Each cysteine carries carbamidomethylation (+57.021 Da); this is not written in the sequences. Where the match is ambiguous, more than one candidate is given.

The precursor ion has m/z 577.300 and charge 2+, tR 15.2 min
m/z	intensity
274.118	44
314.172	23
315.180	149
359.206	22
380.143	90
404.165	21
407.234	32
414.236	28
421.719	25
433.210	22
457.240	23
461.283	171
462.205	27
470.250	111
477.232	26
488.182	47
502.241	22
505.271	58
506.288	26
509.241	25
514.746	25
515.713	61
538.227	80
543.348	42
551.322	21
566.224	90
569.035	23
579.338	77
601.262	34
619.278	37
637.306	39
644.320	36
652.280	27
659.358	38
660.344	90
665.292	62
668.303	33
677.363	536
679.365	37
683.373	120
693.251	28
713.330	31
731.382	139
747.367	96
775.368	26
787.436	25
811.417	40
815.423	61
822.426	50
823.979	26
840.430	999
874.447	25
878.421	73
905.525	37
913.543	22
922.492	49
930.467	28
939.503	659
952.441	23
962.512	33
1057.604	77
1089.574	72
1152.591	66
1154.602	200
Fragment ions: b3 at 314.172, internal-WK at 315.180, internal-YTD at 380.143, y3 at 461.283, y7(2+) at 470.250, b4 at 477.232, internal-YTDW at 566.224, y5-H2O at 659.358, y5-NH3 at 660.344, y5 at 677.363, y6-H2O at 822.426, y6 at 840.430, y7 at 939.503
Leading candidate: DVVYTDWKK 95%
Formula: C54H80N12O16
Monoisotopic mass: 1152.5815 Da
Matched intensity: 56%
Backbone bonds with an ion: 4 of 8
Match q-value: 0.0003
Source protein: Alpha-1-acid glycoprotein 1 (ORM1, P02763)
Neutral mass: 1152.585 Da
Residues whose order the peaks leave open: D1-V2, T5-D6, W7-K9

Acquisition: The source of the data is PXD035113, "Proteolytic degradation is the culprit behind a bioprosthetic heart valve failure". The sample was sourced from Homo sapiens. Cleaved with trypsin. These spectra were measured on maXis.